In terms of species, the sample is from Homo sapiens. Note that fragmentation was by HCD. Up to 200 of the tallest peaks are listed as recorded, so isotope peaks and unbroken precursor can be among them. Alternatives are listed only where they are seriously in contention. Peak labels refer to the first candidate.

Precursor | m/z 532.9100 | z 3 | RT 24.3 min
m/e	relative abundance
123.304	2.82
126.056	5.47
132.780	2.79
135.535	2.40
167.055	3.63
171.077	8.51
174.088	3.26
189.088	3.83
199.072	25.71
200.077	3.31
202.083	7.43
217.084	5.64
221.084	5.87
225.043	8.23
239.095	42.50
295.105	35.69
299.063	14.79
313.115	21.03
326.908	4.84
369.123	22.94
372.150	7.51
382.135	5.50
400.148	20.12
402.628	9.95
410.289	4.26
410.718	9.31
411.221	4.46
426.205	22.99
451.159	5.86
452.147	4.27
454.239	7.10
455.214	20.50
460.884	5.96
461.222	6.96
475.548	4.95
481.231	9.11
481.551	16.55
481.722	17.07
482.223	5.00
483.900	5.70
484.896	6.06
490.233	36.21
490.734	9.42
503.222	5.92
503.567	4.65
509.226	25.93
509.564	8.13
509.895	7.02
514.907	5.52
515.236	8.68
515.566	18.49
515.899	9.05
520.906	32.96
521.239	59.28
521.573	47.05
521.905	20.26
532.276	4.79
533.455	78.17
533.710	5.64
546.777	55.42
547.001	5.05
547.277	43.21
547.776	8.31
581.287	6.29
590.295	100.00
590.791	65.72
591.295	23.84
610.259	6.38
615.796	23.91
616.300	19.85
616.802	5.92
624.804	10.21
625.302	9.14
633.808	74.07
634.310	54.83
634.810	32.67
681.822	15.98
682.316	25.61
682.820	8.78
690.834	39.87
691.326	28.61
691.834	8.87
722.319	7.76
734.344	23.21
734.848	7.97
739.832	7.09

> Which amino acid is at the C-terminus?
Threonine, i.e. T.

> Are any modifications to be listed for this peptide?
No.

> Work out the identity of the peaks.
610.259 = y5+ | 426.205 = y7++ | 490.233 = y8++ | 546.777 = y9++ | 590.295 = y10++ | 633.808 = y11++ | 690.834 = y12++ | 734.344 = y13++ | 217.084 = b2+ | 481.231 = y8-H2O++ | 481.722 = y8-NH3++ | 581.287 = y10-H2O++ | 624.804 = y11-H2O++ | 681.822 = y12-H2O++ | 682.316 = y12-NH3++ | 199.072 = b2-H2O+ | 313.115 = b3-H2O+ | 400.148 = b4-H2O+ | 189.088 = a2+ | 174.088 = internal-SN-CO | 202.083 = internal-SN | 200.077 = b2-H2O+ isotope | 482.223 = y8-NH3++ isotope | 490.734 = y8++ isotope | 547.277 = y9++ isotope | 547.776 = y9++ 2nd isotope | 625.302 = y11-H2O++ isotope | 634.310 = y11++ isotope | 634.810 = y11++ 2nd isotope | 682.820 = y12-NH3++ isotope | 734.848 = y13++ isotope

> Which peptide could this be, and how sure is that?
ESNSSLQLQHHDTT - 0.90

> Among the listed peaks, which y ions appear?
y5, y7, y8, y9, y10, y11, y12 and y13.